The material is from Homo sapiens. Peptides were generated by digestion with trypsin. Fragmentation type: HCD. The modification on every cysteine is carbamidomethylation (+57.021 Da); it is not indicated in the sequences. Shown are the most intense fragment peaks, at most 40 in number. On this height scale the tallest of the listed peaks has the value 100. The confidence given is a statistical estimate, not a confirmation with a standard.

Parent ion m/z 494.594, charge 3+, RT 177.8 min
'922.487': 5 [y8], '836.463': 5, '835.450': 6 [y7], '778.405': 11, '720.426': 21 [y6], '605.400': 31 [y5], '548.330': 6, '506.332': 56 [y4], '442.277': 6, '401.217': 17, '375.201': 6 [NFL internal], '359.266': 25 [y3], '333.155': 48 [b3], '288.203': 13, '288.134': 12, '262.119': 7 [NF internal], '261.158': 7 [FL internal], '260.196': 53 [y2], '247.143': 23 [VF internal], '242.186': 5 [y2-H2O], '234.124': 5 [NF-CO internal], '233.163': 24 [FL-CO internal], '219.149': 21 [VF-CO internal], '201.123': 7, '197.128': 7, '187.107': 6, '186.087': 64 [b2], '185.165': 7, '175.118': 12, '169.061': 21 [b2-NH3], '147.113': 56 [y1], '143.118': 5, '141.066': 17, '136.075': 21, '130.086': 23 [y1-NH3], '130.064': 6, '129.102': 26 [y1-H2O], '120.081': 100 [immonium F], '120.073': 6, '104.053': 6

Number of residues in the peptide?
13 residues in total.

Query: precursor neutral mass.
1480.760 Da, i.e. (m/z − 1.00728) × 3.

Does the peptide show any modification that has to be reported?
Yes - deamidation on N7.

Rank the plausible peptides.
ANFLNSN(deam)DVFVLK
ID confidence: firm

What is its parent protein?
Villin-1 (VIL1, P09327), residues 537 to 549.

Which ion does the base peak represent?
You are looking at immonium F at m/z 120.081, which corresponds to the immonium ion of phenylalanine.